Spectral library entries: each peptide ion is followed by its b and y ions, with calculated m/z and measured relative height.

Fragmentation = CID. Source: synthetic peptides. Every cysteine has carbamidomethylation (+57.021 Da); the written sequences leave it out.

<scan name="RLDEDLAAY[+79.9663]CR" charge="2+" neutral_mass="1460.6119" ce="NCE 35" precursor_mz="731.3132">
<peakList>
  <p mz="270.192" intensity="70" ion="b2"/>
  <p mz="315.148" intensity="20" ion="b5++"/>
  <p mz="335.150" intensity="50" ion="y2"/>
  <p mz="360.630" intensity="10" ion="y5++"/>
  <p mz="371.690" intensity="60" ion="b6++"/>
  <p mz="385.219" intensity="440" ion="b3"/>
  <p mz="407.209" intensity="10" ion="b7++"/>
  <p mz="442.727" intensity="20" ion="b8++"/>
  <p mz="514.262" intensity="150" ion="b4"/>
  <p mz="539.207" intensity="50" ion="y8++"/>
  <p mz="564.242" intensity="10" ion="b9++"/>
  <p mz="578.179" intensity="120" ion="y3"/>
  <p mz="596.721" intensity="10" ion="y9++"/>
  <p mz="629.289" intensity="999" ion="b5"/>
  <p mz="644.257" intensity="20" ion="b10++"/>
  <p mz="649.216" intensity="220" ion="y4"/>
  <p mz="653.263" intensity="30" ion="y10++"/>
  <p mz="720.253" intensity="260" ion="y5"/>
  <p mz="742.373" intensity="150" ion="b6"/>
  <p mz="813.410" intensity="270" ion="b7"/>
  <p mz="833.338" intensity="909" ion="y6"/>
  <p mz="884.447" intensity="230" ion="b8"/>
  <p mz="948.365" intensity="150" ion="y7"/>
  <p mz="1077.407" intensity="190" ion="y8"/>
  <p mz="1127.477" intensity="130" ion="b9"/>
  <p mz="1192.434" intensity="120" ion="y9"/>
  <p mz="1287.508" intensity="70" ion="b10"/>
  <p mz="1305.518" intensity="80" ion="y10"/>
</peakList>
</scan>

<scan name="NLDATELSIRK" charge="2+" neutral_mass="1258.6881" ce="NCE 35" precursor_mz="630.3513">
<peakList>
  <p mz="228.134" intensity="261" ion="b2"/>
  <p mz="303.214" intensity="109" ion="y2"/>
  <p mz="308.711" intensity="65" ion="y5++"/>
  <p mz="343.161" intensity="239" ion="b3"/>
  <p mz="373.232" intensity="43" ion="y6++"/>
  <p mz="414.198" intensity="152" ion="b4"/>
  <p mz="416.298" intensity="174" ion="y3"/>
  <p mz="423.756" intensity="87" ion="y7++"/>
  <p mz="459.274" intensity="304" ion="y8++"/>
  <p mz="503.330" intensity="543" ion="y4"/>
  <p mz="515.246" intensity="261" ion="b5"/>
  <p mz="516.788" intensity="673" ion="y9++"/>
  <p mz="557.299" intensity="152" ion="b10++"/>
  <p mz="573.330" intensity="565" ion="y10++"/>
  <p mz="616.414" intensity="977" ion="y5"/>
  <p mz="644.289" intensity="87" ion="b6"/>
  <p mz="745.457" intensity="630" ion="y6"/>
  <p mz="757.373" intensity="195" ion="b7"/>
  <p mz="844.405" intensity="65" ion="b8"/>
  <p mz="846.504" intensity="782" ion="y7"/>
  <p mz="917.541" intensity="652" ion="y8"/>
  <p mz="957.489" intensity="43" ion="b9"/>
  <p mz="1032.568" intensity="999" ion="y9"/>
  <p mz="1113.590" intensity="413" ion="b10"/>
</peakList>
</scan>

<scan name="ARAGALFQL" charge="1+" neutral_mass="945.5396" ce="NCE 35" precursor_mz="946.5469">
<peakList>
  <p mz="356.204" intensity="55" ion="b4"/>
  <p mz="407.229" intensity="111" ion="y3"/>
  <p mz="427.241" intensity="111" ion="b5"/>
  <p mz="540.325" intensity="166" ion="b6"/>
  <p mz="687.394" intensity="333" ion="b7"/>
  <p mz="719.409" intensity="111" ion="y7"/>
  <p mz="815.452" intensity="999" ion="b8"/>
  <p mz="875.510" intensity="55" ion="y8"/>
</peakList>
</scan>

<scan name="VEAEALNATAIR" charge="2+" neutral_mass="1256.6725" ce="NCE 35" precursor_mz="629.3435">
<peakList>
  <p mz="229.118" intensity="242" ion="b2"/>
  <p mz="288.203" intensity="274" ion="y2"/>
  <p mz="300.155" intensity="210" ion="b3"/>
  <p mz="359.240" intensity="660" ion="y3"/>
  <p mz="429.198" intensity="226" ion="b4"/>
  <p mz="460.288" intensity="660" ion="y4"/>
  <p mz="479.769" intensity="32" ion="y9++"/>
  <p mz="500.235" intensity="338" ion="b5"/>
  <p mz="515.288" intensity="467" ion="y10++"/>
  <p mz="531.325" intensity="419" ion="y5"/>
  <p mz="579.809" intensity="113" ion="y11++"/>
  <p mz="613.319" intensity="628" ion="b6"/>
  <p mz="645.368" intensity="999" ion="y6"/>
  <p mz="727.362" intensity="193" ion="b7"/>
  <p mz="758.452" intensity="741" ion="y7"/>
  <p mz="798.399" intensity="290" ion="b8"/>
  <p mz="829.489" intensity="644" ion="y8"/>
  <p mz="899.447" intensity="451" ion="b9"/>
  <p mz="958.532" intensity="338" ion="y9"/>
  <p mz="970.484" intensity="177" ion="b10"/>
  <p mz="1029.569" intensity="806" ion="y10"/>
  <p mz="1083.568" intensity="338" ion="b11"/>
  <p mz="1158.611" intensity="32" ion="y11"/>
</peakList>
</scan>

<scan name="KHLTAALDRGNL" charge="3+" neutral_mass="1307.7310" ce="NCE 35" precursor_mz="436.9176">
<peakList>
  <p mz="132.102" intensity="20" ion="y1"/>
  <p mz="240.650" intensity="10" ion="b4++"/>
  <p mz="266.161" intensity="10" ion="b2"/>
  <p mz="276.169" intensity="30" ion="b5++"/>
  <p mz="303.166" intensity="40" ion="y3"/>
  <p mz="311.687" intensity="160" ion="b6++"/>
  <p mz="344.193" intensity="130" ion="y6++"/>
  <p mz="368.229" intensity="260" ion="b7++"/>
  <p mz="379.245" intensity="90" ion="b3"/>
  <p mz="415.230" intensity="20" ion="y8++"/>
  <p mz="425.743" intensity="60" ion="b8++"/>
  <p mz="459.267" intensity="30" ion="y4"/>
  <p mz="480.293" intensity="20" ion="b4"/>
  <p mz="503.793" intensity="50" ion="b9++"/>
  <p mz="522.296" intensity="20" ion="y10++"/>
  <p mz="532.304" intensity="20" ion="b10++"/>
  <p mz="551.330" intensity="70" ion="b5"/>
  <p mz="574.294" intensity="330" ion="y5"/>
  <p mz="589.325" intensity="999" ion="b11++"/>
  <p mz="590.825" intensity="310" ion="y11++"/>
  <p mz="622.367" intensity="120" ion="b6"/>
  <p mz="687.378" intensity="160" ion="y6"/>
  <p mz="758.416" intensity="30" ion="y7"/>
</peakList>
</scan>

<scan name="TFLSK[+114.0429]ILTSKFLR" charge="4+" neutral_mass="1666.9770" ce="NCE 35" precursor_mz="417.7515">
<peakList>
  <p mz="249.123" intensity="100" ion="b2"/>
  <p mz="325.703" intensity="10" ion="y5++"/>
  <p mz="346.192" intensity="10" ion="b5++"/>
  <p mz="362.207" intensity="20" ion="b3"/>
  <p mz="376.227" intensity="100" ion="y6++"/>
  <p mz="402.734" intensity="20" ion="b6++"/>
  <p mz="407.256" intensity="30" ion="y9+++"/>
  <p mz="432.769" intensity="110" ion="y7++"/>
  <p mz="435.271" intensity="10" ion="y3"/>
  <p mz="436.266" intensity="160" ion="y10+++"/>
  <p mz="449.239" intensity="10" ion="b4"/>
  <p mz="459.276" intensity="10" ion="b7++"/>
  <p mz="473.961" intensity="999" ion="y11+++"/>
  <p mz="489.311" intensity="140" ion="y8++"/>
  <p mz="522.984" intensity="60" ion="y12+++"/>
  <p mz="610.380" intensity="10" ion="y9++"/>
  <p mz="653.896" intensity="10" ion="y10++"/>
</peakList>
</scan>